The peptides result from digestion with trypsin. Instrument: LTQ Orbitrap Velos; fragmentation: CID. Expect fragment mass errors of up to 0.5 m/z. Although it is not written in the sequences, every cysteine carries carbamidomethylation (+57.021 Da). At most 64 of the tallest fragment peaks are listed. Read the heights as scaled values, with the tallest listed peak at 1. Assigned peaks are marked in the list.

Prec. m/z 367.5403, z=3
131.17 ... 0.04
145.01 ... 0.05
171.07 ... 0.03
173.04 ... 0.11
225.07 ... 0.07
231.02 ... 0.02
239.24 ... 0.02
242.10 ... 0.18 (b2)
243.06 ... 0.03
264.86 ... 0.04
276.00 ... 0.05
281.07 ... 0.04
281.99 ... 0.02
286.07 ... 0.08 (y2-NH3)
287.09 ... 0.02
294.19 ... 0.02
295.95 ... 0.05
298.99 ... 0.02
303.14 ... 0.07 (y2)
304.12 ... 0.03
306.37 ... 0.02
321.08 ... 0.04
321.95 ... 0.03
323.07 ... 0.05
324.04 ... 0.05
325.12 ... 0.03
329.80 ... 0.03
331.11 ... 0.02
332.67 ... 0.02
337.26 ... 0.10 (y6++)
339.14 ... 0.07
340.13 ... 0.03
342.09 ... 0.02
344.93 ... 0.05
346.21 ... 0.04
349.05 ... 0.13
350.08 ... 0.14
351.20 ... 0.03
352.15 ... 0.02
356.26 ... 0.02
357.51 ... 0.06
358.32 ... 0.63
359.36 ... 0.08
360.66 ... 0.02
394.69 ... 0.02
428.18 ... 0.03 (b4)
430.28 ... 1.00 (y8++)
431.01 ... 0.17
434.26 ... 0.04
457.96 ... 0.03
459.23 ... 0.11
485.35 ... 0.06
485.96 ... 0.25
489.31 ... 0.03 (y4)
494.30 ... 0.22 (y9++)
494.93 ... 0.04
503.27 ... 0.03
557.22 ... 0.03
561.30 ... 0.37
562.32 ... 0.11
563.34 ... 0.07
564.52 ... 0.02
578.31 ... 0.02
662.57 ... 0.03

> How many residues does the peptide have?
Residue count: 10.

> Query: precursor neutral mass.
M = (m/z − 1.00728) × 3 = 1099.599 Da.

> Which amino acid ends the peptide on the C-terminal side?
R, that is, arginine.

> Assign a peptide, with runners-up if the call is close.
LQADIAADKR (very high)

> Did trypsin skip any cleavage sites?
Missed after K9; count 1.

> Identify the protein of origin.
DNA-directed RNA polymerase subunit beta (rpoB, Q1D7U3), residues 39 to 48.